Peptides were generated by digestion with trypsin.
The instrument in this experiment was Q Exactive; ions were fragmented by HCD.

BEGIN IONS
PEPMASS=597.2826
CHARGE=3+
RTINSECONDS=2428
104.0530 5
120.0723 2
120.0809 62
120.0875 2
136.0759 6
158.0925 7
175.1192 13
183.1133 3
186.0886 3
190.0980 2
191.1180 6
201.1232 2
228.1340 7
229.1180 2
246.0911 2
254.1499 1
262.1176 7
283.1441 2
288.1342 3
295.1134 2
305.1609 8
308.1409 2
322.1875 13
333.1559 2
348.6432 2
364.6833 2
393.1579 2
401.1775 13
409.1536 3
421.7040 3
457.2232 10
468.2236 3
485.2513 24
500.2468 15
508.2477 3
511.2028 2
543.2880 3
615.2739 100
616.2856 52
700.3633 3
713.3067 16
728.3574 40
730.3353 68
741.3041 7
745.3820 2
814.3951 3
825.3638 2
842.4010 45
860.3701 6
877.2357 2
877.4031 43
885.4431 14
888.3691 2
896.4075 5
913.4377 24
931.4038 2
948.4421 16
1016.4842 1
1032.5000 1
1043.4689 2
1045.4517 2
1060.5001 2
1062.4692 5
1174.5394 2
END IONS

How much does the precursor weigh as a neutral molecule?
1788.826 Da; that is (m/z − 1.00728) times 3.

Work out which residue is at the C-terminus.
R, that is, arginine.

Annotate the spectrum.
y1 +R = 175.12 | y2 +F = 322.19 | y3 +Y = 485.25 | y4 +M = 616.29 | y5 +N = 730.34 | y6 +F = 877.40 | y7 +A = 948.44 | b3 +RED = 401.18 | b4 +V = 500.25 | b5 +D = 615.27 | b5^2+ = 308.14 | b6 +L = 728.36 | b6^2+ = 364.68 | b7 +N = 842.40 | b7^2+ = 421.70 | b8 +A = 913.44 | b8^2+ = 457.22 | b9 +F = 1060.50 | b10 +N = 1174.54 | y1-NH3 = 158.09 | y2-NH3 = 305.16 | y3-NH3 = 468.22 | y5-NH3 = 713.31 | y6-NH3 = 860.37 | y8-NH3 = 1045.45 | b8-NH3 = 896.41 | a6 = 700.36 | a8 = 885.44 | int(NA) = 186.09 | int(DL-CO) = 201.12 | int(LN) = 228.13 | int(DL) = 229.12 | int(NM) = 246.09 | int(FN) = 262.12 | int(MY) = 295.11 | int(NAF) = 333.16 | int(FNM) = 393.16 | int(NMY) = 409.15 | immonium M = 104.05 | immonium F = 120.08 | immonium Y = 136.08

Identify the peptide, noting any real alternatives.
* REDVDLNAFNMYFR [near certain, 99%]

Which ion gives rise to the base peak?
m/z 615.2739: b5, the first 5 residues (REDVD), charge 1+.